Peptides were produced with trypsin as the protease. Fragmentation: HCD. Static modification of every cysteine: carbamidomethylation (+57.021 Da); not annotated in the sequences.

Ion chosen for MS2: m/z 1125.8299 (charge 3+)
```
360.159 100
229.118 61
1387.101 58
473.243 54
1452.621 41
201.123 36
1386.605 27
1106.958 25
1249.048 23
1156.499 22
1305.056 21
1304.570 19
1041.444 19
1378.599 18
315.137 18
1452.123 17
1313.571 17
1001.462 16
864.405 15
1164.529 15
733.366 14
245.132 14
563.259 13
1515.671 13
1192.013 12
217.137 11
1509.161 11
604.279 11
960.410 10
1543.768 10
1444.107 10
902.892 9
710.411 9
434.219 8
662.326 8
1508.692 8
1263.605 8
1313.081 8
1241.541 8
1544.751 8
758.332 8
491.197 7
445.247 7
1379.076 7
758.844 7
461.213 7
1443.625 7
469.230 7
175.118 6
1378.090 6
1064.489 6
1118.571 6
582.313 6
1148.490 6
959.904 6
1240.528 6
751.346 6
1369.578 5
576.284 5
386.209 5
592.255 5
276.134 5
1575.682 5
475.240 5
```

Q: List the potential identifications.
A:
* DIMLMFQNAVMYNSSDHDVYHMAVEMQR	99%

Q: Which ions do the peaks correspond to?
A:
- y1+, 175.12
- a2+, 201.12
- int(IM-CO), 217.14
- b2+, 229.12
- int(IM), 245.13
- int(FQ), 276.13
- b3+, 360.16
- y3+, 434.22
- a4+, 445.25
- int(FQNA), 461.21
- b4+, 473.24
- y4+, 563.26
- a5+, 576.28
- b5+, 604.28
- y5+, 662.33
- y6+, 733.37
- b6+, 751.35
- y12++, 758.33
- y7+, 864.41
- y15++, 902.89
- y16++, 959.90
- y16++ iso1, 960.41
- y8+, 1001.46
- y17++, 1041.44
- b9+, 1064.49
- y18++, 1106.96
- y19++, 1156.50
- y9+, 1164.53
- y20++, 1192.01
- y21-NH3++, 1240.53
- y21++, 1249.05
- y10+, 1263.61
- y22-NH3++, 1304.57
- y22++, 1313.08
- y23-NH3++, 1378.09
- y23-NH3++ iso1, 1378.60
- y23++, 1386.61
- y23++ iso1, 1387.10
- y24-NH3++, 1443.63
- y24++, 1452.12
- y24++ iso1, 1452.62
- y12+, 1515.67

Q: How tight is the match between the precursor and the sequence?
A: m/z (calc) = 1125.8290; error = +0.8 ppm.

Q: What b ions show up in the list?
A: b2, b3, b4, b5, b6 and b9.

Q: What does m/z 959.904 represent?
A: Assignment for m/z 959.904: y16++, i.e. the last 16 residues (NSSDHDVYHMAVEMQR), charge 2+.